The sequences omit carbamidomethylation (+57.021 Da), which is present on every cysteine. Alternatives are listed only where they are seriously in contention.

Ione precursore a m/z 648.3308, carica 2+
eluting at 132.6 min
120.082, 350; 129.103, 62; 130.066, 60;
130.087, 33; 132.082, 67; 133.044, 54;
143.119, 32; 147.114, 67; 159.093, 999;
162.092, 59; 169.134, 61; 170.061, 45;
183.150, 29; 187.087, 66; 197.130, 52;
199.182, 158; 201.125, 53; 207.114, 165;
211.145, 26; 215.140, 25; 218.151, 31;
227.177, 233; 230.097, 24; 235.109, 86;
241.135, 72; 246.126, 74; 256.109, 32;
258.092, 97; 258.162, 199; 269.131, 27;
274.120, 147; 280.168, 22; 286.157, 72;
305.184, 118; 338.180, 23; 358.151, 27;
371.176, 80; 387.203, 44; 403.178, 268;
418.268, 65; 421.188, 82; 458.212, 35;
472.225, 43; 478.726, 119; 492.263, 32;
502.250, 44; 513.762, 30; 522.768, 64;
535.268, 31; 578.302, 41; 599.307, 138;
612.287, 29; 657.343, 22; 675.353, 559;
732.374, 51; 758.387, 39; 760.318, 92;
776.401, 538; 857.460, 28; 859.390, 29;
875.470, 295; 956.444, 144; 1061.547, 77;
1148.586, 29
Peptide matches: {"FSWVTPCISAK": "99%"}
Mods: only the fixed ones
Chemical formula: C60H90N14O16S
Species: Homo sapiens
Order not shown by the fragments: none
Fragment assignments: imm F at 120.08, y1-H2O at 129.10, y1-NH3 at 130.09, imm C(cam) at 133.04, y1 at 147.11, imm W at 159.09, y2-NH3 at 201.13, a2 at 207.11, y2 at 218.15, internal-PC-CO at 230.10, b2 at 235.11, internal-SW-CO at 246.13, internal-SW-H2O at 256.11, internal-PC at 258.09, internal-WV-CO at 258.16, internal-SW at 274.12, internal-WV at 286.16, y3 at 305.18, y6++ at 338.18, internal-PCI at 371.18, internal-WVT at 387.20, b3-H2O at 403.18, y4 at 418.27, b3 at 421.19, internal-VTPC at 458.21, internal-TPCI at 472.23, b4-H2O at 502.25, y9-NH3++ at 522.77, y5 at 578.30, y6-H2O at 657.34, y6 at 675.35, y7-H2O at 758.39, y7 at 776.40, y8-H2O at 857.46, y8 at 875.47, y9 at 1061.55, y10 at 1148.59

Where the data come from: The sample analysed here came from Homo sapiens. Experimental condition: method: Q Exactive, LC-MS/MS. Frag. method: HCD.